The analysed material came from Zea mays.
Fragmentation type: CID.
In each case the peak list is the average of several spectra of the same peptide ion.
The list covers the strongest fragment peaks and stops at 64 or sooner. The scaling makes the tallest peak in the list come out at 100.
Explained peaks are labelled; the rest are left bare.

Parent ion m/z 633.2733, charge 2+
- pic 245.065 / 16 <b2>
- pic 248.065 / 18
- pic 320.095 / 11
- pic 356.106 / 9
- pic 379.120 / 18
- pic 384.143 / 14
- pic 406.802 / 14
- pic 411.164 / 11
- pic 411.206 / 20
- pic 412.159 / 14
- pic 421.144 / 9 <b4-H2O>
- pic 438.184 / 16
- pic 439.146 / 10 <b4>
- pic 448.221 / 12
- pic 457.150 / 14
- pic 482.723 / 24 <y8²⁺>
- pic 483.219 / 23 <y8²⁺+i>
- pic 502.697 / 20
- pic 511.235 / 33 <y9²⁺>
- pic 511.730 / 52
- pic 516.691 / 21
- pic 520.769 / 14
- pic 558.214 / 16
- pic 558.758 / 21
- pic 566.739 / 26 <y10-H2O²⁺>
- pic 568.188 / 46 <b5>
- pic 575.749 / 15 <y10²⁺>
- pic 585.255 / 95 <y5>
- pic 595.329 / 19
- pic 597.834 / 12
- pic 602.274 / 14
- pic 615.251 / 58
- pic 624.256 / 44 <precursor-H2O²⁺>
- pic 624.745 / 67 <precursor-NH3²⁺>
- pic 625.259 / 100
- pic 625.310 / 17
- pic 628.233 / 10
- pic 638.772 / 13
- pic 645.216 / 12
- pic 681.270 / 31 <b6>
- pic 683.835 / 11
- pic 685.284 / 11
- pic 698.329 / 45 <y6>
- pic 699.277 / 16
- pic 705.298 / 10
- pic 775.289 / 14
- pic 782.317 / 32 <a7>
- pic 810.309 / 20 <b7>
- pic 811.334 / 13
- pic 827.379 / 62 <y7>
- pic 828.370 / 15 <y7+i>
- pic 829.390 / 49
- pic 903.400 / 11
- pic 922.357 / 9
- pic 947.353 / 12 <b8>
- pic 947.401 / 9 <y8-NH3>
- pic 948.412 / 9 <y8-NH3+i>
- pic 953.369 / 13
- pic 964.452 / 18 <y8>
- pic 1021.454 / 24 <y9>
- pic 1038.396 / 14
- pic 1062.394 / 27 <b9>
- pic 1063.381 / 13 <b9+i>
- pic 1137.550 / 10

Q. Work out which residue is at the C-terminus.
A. That is lysine (K).

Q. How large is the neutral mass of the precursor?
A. From (m/z − 1.00728) × 2 we get 1264.532 Da.

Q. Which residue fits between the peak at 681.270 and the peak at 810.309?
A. The distance between the peaks is 129.039, which fits the residue mass of glutamate (E), 129.043.

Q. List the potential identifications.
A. DEGHEIEHDGK (confidence 0.99)

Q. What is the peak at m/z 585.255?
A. That's y5 at m/z 585.255, in other words the last 5 residues (EHDGK), charge 1+.